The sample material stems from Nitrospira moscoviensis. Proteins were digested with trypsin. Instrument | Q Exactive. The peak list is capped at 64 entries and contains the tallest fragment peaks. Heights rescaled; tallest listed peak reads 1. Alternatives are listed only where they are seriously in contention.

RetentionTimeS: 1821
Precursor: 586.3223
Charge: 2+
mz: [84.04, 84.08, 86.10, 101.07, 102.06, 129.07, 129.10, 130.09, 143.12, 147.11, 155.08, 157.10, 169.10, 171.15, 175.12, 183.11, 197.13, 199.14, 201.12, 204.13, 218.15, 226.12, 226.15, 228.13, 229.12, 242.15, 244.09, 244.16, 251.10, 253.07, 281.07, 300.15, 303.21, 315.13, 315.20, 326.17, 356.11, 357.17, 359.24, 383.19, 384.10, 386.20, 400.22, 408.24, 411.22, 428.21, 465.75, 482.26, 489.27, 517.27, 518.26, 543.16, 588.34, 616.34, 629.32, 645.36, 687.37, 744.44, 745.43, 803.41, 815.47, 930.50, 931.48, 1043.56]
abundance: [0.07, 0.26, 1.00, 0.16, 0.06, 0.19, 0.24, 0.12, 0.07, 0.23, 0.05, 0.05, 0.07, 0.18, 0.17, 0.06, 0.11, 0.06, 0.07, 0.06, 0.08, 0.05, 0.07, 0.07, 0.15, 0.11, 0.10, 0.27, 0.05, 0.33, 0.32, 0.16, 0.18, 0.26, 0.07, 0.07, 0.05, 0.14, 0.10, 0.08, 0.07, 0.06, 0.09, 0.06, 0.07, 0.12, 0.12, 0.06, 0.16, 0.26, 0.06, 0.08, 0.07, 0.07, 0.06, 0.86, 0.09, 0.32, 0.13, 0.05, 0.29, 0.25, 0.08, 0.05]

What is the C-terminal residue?
K = lysine.

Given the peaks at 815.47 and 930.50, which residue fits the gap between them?
The gap amounts to 115.03; the matching residue is aspartate (D) at residue mass 115.03.

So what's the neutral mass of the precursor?
(m/z − 1.00728) × 2 = 1170.630 Da.

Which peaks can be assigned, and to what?
86.10 -> imm(L/I), 645.36 -> y6, 815.47 -> y8, 84.08 -> imm(K-NH3), 930.50 -> y9, 129.10 -> y1-H2O, 147.11 -> y1, 129.07 -> b2, 303.21 -> y2, 101.07 -> a2, 300.15 -> internal-ALD, 489.27 -> y4, 229.12 -> internal-LD, 357.17 -> b4, 428.21 -> b5, 130.09 -> y1-NH3, 465.75 -> y9²⁺, 242.15 -> b3, 400.22 -> a5, 201.12 -> internal-LD-CO, 588.34 -> y5, 228.13 -> internal-AVG, 408.24 -> y8²⁺, 157.10 -> internal-VG

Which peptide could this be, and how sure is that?
GALDAVGVADRK
Assignment confidence: 99%